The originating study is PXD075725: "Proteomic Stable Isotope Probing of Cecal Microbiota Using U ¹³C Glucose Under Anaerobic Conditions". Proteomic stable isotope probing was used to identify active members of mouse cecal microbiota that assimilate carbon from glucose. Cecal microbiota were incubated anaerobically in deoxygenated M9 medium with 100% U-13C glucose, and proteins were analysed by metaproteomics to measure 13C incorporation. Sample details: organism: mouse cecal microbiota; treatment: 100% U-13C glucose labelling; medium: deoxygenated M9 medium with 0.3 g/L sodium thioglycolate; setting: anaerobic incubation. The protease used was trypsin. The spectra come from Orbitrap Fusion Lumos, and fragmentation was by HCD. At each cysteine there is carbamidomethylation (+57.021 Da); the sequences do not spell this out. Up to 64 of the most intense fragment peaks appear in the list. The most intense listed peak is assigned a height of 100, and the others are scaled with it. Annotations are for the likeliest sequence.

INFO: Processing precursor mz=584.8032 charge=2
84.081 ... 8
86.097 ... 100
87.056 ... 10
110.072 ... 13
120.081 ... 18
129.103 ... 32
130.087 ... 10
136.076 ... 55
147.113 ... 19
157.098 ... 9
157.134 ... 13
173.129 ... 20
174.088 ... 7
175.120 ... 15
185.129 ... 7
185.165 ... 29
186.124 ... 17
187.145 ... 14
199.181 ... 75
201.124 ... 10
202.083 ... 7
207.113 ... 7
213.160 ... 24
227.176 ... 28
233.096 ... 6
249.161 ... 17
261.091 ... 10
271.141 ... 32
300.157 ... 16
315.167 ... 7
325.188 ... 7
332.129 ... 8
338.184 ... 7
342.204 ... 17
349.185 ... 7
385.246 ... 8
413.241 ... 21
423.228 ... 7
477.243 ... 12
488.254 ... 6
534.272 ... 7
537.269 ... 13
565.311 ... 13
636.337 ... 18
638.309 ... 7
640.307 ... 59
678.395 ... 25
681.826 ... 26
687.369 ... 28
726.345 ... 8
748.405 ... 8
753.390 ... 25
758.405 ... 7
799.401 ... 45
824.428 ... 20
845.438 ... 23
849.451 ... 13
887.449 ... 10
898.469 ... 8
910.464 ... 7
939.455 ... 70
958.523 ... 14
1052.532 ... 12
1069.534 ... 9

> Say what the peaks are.
y1+ +K at 147.113 | y3+ +FE at 423.228 | y4+ +N at 537.269 | y5+ +V at 636.337 | y6+ +Y at 799.401 | y7+ +V at 898.469 | y9+ +GN at 1069.534 | b2+ +VG at 157.098 | b3+ +N at 271.141 | y1-NH3+ at 130.087 | a2+ at 129.103 | Imm-K-NH3 at 84.081 | Imm-N at 87.056 | Imm-F at 120.081 | Imm-Y at 136.076

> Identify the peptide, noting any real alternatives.
VGNVYVNFEK - very strong, 99%